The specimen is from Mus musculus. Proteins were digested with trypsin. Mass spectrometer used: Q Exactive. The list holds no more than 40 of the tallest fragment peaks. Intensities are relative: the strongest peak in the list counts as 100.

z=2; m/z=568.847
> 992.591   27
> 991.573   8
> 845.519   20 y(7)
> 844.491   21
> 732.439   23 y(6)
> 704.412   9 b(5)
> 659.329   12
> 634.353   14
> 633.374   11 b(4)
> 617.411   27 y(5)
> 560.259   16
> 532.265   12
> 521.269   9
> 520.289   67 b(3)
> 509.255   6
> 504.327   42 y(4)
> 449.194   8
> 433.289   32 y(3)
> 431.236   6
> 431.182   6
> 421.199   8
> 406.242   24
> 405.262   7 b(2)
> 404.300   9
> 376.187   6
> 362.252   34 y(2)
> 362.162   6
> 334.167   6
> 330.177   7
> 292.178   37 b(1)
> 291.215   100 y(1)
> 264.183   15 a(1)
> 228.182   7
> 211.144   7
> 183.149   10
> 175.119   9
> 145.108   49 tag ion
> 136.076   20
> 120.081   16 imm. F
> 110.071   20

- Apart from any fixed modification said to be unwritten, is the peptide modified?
  Yes, it has an iTRAQ 4-plex tag on the N-terminus and an iTRAQ 4-plex tag on K8.

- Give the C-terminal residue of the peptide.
  Lysine, symbol K.

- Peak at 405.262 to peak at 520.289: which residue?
  Gap of 115.027 observed, consistent with residue mass 115.027 for aspartate (D).

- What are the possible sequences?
  [+144.1021]-FIDIAAAK[+144.1021] (confidence 99%)

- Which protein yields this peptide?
  DnaJ homolog subfamily C member 3 (Dnajc3, Q91YW3), residues 439 to 446.